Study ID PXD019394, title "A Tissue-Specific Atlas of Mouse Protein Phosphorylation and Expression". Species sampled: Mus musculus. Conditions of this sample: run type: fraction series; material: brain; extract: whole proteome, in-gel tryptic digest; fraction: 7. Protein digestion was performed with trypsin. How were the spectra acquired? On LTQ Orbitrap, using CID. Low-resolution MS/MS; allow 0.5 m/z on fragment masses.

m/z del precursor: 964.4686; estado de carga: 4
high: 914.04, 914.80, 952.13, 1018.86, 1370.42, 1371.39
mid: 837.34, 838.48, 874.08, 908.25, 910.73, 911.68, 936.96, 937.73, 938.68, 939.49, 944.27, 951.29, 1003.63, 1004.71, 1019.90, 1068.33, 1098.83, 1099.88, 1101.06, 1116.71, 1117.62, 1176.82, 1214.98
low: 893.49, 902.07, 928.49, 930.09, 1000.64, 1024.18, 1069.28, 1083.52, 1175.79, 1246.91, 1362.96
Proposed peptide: TLTEINIAFLPYESQVYSLDSADSFQSFYSPH[+57.0215]K
Confidence: outside chance
Next best: TLTEINIAFLPYESQVYSLD[+57.0215]SADSFQSFYSPHK (outside chance); TLTEINIAFLPYESQVYSLDSAD[+57.0215]SFQSFYSPHK (outside chance)
The doubt is over which residue is modified.
Neutral mass: 3853.845 Da
Labelled peaks, assuming the first: 893.49 is y15^2; 936.96 is y16^2; 1018.86 is y17^2; 1068.33 is y18^2; 1175.79 is y20^2; 1370.42 is y23^2; 914.04 is y23^3; 1003.63 is b9; 1116.71 is b10; 910.73 is b16^2; 1004.71 is b9 isotope; 1117.62 is b10 isotope